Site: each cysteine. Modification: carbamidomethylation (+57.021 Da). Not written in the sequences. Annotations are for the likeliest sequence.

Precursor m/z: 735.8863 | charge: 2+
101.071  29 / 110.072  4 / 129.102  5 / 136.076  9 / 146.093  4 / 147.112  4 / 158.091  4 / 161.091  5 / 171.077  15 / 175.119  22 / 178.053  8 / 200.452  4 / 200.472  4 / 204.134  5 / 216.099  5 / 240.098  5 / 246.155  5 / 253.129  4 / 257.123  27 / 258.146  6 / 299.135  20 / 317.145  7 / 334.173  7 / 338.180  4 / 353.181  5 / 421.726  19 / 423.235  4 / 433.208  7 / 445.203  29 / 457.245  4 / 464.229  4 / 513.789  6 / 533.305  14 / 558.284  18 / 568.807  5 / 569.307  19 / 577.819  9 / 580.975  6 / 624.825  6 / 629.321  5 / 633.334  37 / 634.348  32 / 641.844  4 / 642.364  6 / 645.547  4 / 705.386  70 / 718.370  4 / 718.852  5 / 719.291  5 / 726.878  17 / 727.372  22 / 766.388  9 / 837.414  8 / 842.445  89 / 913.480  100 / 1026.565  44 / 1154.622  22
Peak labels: y1 at 175.119, y2 at 246.155, y5 at 533.305, y6 at 634.348, y7 at 705.386, y8 at 842.445, y8++ at 421.726, y9 at 913.480, y9++ at 457.245, y10 at 1026.565, y10++ at 513.789, y11 at 1154.622, y11++ at 577.819, y12++ at 641.844, b3 at 317.145, b4 at 445.203, b5 at 558.284, b6 at 629.321, b7 at 766.388, b8 at 837.414, y1-NH3 at 158.091, y11-H2O++ at 568.807, y11-NH3++ at 569.307, y12-NH3++ at 633.334, b2-H2O at 171.077, b3-H2O at 299.135, a2 at 161.091, precursor-H2O++ at 726.878, precursor-NH3++ at 727.372, int. QQ at 257.123, imm. Q at 101.071, imm. H at 110.072
Top hit: STQQLAHATSSLAR (0.99)
Modifications: none
Chemical formula: C60H103N21O22
Calculated mass: 1469.7587 Da
Bonds covered: 10 of 13
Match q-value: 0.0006
Source protein: Talin-A (talA, P0CE95)
Residues: 1479-1492
Observed mass: 1469.758 Da
Order taken from the database: S1-T2, S10-L12

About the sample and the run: Species in the dataset: Dictyostelium discoideum and Salmonella enterica subsp. enterica serovar Typhimurium str. 14028S. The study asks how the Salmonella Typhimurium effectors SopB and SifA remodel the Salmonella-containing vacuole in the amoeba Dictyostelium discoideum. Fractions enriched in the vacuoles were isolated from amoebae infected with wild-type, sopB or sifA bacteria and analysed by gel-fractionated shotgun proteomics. Vacuole-enriched fractions run on NuPAGE 4-12% gel, each lane cut into 10 slices, reduced, alkylated, in-gel trypsin digestion, C18 desalting; nano-LC (EASY-nLC 1000, 15 cm C18, 30 min gradient) on Q Exactive Plus, DDA top-10 HCD. Sample details: fraction: gel slice 2. The sample was digested using trypsin. Fragmentation technique: HCD.